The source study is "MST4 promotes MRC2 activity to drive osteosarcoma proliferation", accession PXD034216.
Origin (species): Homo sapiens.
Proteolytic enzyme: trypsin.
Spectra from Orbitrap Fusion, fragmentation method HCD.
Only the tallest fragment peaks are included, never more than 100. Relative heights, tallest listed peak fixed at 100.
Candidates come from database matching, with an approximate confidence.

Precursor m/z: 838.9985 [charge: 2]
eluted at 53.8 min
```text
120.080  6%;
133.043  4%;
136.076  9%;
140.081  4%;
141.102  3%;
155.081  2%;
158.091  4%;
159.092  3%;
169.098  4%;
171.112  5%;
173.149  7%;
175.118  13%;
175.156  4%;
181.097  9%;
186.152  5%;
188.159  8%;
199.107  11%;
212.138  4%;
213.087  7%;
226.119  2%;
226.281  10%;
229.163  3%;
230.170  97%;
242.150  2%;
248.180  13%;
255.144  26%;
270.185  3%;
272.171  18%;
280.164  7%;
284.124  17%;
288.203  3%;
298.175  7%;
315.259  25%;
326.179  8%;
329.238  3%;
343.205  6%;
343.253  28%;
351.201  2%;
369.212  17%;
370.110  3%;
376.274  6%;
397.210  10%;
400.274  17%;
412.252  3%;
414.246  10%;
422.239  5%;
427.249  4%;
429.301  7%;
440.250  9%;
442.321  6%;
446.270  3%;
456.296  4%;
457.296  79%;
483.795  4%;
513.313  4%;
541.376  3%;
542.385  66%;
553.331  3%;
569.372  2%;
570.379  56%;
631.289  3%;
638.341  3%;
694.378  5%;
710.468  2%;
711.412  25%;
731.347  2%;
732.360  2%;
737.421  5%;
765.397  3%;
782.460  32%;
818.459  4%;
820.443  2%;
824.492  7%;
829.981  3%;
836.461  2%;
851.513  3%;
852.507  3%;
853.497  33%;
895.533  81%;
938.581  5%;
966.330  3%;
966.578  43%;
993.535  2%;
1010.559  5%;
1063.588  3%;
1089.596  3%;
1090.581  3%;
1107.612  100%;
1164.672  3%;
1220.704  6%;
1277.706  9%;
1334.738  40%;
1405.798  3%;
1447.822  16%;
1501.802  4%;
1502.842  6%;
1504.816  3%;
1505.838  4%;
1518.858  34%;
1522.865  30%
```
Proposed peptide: [TMT6plex]-LGGIPDALPTVAAPR 0.99
Modified residues: a TMT 6/10/11-plex tag on the N-terminus; Chemical formula: C73[13C]4H130N19[15N]O21; Calculated mass: 1675.9824 Da; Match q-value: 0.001; Species: Homo sapiens; Measured neutral mass: 1675.982 Da
Fragment assignments: int. AP-CO = 141.102, y1-NH3 = 158.091, int. AP = 169.098, int. GI = 171.112, y1 = 175.118, int. PT-H2O = 181.097, int. PT = 199.107, int. PD = 213.087, tag ion = 230.170, int. VAA = 242.150, y2-NH3 = 255.144, y2 = 272.171, int. PTV-H2O = 280.164, int. PDA = 284.124, int. PTV = 298.175, a1 = 315.259, y3-NH3 = 326.179, y3 = 343.205, b1 = 343.253, int. PTVA = 369.212, int. IPDA = 397.210, b2 = 400.274, y4 = 414.246, a3 = 429.301, int. PTVAA = 440.250, b3 = 457.296, y5 = 513.313, a4 = 542.385, b4 = 570.379, y7-NH3 = 694.378, y7 = 711.412, b6 = 782.460, y8 = 824.492, b7 = 853.497, y9 = 895.533, a8 = 938.581, b8 = 966.578, y10-NH3 = 993.535, y10 = 1010.559, y11-H2O = 1089.596, y11-NH3 = 1090.581, y11 = 1107.612, b10 = 1164.672, y12 = 1220.704, y13 = 1277.706, y14 = 1334.738